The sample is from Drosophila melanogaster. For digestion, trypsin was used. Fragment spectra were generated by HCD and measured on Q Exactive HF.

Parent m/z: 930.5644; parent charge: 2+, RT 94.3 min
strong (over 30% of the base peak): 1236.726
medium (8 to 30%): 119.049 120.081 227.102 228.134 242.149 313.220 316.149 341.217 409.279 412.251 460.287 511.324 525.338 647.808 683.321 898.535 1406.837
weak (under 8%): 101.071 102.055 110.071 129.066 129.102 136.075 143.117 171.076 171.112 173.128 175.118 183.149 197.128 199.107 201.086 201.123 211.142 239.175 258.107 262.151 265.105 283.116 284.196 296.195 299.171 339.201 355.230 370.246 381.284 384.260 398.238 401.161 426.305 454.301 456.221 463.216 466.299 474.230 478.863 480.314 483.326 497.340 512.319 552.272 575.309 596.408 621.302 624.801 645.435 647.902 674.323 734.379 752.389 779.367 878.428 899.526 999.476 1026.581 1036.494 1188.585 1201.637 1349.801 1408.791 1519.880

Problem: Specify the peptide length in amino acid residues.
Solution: Length: 18 residues.

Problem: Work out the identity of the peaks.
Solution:
y1 +R 175.118
y4 +ALT 460.287
y5 +D 575.309
y8 +PLI 898.535
y9 +Q 1026.581
y11 +PI 1236.726
y12 +L 1349.801
y13 +G 1406.837
b2 +VA 171.112
b3 +G 228.134
b4 +L 341.217
b5 +L 454.301
b6 +G 511.324
a2 143.117
a4 313.220
a5 426.305
a6 483.326
internal-AGL 242.149
internal-GLL 284.196
internal-PIQ 339.201
internal-AGLL 355.230
immonium Q 101.071

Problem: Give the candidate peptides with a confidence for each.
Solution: VAGLLGLPIQPLIDALTR
Chance of being right: 0.90
Close rivals: none